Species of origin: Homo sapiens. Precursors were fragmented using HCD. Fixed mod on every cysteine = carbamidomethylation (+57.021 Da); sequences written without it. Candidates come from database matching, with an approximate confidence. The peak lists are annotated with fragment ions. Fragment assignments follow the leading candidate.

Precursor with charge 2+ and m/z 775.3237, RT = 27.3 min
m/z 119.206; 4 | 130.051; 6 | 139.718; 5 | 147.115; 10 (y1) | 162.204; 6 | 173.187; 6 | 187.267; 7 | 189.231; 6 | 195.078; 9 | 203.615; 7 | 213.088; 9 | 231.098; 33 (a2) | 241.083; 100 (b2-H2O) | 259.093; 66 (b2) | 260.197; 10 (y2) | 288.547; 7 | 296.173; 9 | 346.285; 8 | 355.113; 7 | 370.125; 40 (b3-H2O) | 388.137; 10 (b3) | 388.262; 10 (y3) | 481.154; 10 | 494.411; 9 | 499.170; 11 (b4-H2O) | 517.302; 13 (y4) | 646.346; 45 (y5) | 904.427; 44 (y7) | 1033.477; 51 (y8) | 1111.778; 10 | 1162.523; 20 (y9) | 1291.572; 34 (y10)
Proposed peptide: EEEEEEEEEQIK
Match confidence: very high
Close rivals: none
Mods: none | Molecular formula: C62H96N14O32 | Theoretical neutral mass: 1548.6315 Da | Precursor error: +0.9 ppm | Cleavages seen: 9 of 11 | Source protein: Protein FAM9A (FAM9A, Q8IZU1) | Residues: 267-278 | Observed mass: 1548.633 Da | Order taken from the database: none